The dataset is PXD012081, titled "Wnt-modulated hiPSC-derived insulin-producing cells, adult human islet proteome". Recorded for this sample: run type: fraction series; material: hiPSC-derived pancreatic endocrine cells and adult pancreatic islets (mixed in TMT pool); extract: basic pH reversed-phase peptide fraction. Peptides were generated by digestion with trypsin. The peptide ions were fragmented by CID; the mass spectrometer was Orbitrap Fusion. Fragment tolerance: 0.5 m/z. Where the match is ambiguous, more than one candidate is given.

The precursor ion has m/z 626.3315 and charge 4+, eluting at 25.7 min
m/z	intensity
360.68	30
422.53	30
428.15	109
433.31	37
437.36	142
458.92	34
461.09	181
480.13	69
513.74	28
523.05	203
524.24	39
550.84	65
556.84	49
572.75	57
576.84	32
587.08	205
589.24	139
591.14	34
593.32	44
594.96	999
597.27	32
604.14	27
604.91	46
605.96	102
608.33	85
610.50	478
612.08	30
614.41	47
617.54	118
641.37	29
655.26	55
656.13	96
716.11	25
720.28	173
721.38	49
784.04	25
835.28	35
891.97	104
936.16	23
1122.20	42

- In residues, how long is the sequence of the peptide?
  Its length is 18 residues.

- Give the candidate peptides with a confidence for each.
  (+229.16)-EK(+229.16)TVQQHAGETDPVTTM(+15.99)R, 0.99

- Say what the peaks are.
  {"360.68": "y6^2", "458.92": "b4^2", "523.05": "b5^2 or b10^3", "587.08": "b6^2", "594.96": "b12^3", "597.27": "y11^2", "720.28": "y6", "721.38": "y6 isotope", "784.04": "b10^2", "835.28": "y7", "891.97": "b12^2"}

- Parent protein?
  Hydroxyacylglutathione hydrolase, mitochondrial (HAGH, Q16775), residues 277 to 294.

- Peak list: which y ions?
  y6, y7 and y11.